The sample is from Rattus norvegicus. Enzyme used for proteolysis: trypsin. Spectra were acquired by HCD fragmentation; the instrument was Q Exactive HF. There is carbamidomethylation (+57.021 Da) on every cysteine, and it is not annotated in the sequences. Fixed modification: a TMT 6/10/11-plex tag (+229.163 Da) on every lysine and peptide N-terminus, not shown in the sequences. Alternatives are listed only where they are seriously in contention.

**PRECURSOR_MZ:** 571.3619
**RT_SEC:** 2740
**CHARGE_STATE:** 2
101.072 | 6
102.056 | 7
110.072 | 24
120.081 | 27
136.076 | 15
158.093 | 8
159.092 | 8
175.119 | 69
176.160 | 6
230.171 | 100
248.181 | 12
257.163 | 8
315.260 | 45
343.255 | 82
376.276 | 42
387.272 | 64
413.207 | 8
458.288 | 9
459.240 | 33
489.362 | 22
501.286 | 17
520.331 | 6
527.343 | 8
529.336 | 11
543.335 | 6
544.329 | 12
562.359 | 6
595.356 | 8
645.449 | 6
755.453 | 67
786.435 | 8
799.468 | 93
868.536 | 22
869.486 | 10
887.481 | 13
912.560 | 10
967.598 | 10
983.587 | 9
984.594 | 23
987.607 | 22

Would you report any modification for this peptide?
No, none.

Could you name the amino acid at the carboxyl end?
Arginine, R.

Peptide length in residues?
It contains 8 residues.

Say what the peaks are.
m/z 175.119: y(1)
m/z 387.272: y(3)
m/z 799.468: y(7)
m/z 343.255: b(1)
m/z 527.343: b(3)
m/z 755.453: b(5)
m/z 868.536: b(6)
m/z 967.598: b(7)
m/z 158.093: y(1)-NH3
m/z 257.163: y(2)-NH3
m/z 315.260: a(1)
m/z 562.359: parent-H2O 2+
m/z 413.207: internal PSID
m/z 230.171: intact tag

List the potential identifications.
LPSIDLVR, probability 0.98

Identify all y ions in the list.
y1, y3 and y7.

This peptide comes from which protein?
Apolipoprotein N (Apon, A6KSB3), residues 176 to 183.

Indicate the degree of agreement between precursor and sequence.
Theoretical m/z = 571.3608, thus error = +2.0 ppm.